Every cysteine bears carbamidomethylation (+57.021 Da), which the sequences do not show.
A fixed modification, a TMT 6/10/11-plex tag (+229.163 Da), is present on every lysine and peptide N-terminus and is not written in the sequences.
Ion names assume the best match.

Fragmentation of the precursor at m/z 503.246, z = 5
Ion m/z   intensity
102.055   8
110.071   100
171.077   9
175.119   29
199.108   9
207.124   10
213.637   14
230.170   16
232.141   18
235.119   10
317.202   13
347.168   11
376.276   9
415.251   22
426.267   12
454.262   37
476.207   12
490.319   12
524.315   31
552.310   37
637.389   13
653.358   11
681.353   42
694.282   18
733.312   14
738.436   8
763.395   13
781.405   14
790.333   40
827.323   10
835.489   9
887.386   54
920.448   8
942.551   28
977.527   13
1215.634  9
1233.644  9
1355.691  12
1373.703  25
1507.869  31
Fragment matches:
175.119 y1
347.168 y3
476.207 y4
733.312 y7
790.333 y8
887.386 y9
317.202 b1
454.262 b2
781.405 b5
1233.644 b9
763.395 b5-H2O
977.527 b7-H2O
1215.634 b9-H2O
1373.703 b11-H2O
426.267 a2
207.124 internal-HP-CO
235.119 internal-HP
102.055 immonium E
110.071 immonium H
230.170 cleaved tag
Candidate: SHPETLTHTASPHPGGAEEGDR, 0.90
Mods: only the fixed ones
Formula: C102[13C]4H163N32[15N]O38
Calculated monoisotopic mass: 2511.1941 Da
Explained intensity: 56%
Backbone bonds with an ion: 10 of 21
Protein: Ankyrin repeat and SAM domain-containing protein 1A (ANKS1A, Q92625)
Observed mass: 2511.194 Da
Order taken from the database: P3-T5, L6-T9, A10-H13, G16-E18, G20-D21

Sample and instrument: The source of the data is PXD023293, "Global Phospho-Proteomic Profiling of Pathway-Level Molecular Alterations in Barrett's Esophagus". In terms of species, the sample is from Homo sapiens. Proteins were proteolysed with trypsin. MS/MS acquired on Q Exactive HF-X. These are deconvoluted peaks, so an ion of higher charge, the precursor included, can appear at its 1+ m/z.